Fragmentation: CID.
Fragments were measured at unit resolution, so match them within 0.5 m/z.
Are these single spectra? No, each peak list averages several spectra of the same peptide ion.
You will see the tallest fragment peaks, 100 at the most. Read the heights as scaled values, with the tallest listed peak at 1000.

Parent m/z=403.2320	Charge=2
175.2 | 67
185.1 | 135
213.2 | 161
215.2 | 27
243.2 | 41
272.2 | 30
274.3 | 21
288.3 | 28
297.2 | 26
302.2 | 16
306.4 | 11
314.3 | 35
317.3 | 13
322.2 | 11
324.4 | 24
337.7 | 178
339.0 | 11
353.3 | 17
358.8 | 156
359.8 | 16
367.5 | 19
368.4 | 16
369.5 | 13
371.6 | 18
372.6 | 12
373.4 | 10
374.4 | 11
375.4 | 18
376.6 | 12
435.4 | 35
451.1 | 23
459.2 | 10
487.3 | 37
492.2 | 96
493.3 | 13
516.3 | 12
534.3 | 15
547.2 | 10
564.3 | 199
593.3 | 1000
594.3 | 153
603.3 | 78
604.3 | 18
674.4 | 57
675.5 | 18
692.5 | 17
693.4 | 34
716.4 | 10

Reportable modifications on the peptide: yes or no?
No, there is none to report.

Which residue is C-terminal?
R, arginine.

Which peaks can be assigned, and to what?
175.2 [y1], 185.1 [a2], 213.2 [b2], 272.2 [y2], 314.3 [b3], 337.7 [y6-H2O^2], 435.4 [y3], 492.2 [y4], 493.3 [y4 M+1], 593.3 [y5], 594.3 [y5 M+1], 603.3 [a6], 674.4 [y6-H2O], 675.5 [y6-H2O M+1]

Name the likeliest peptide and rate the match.
IVTGYPR
Match probability: 0.99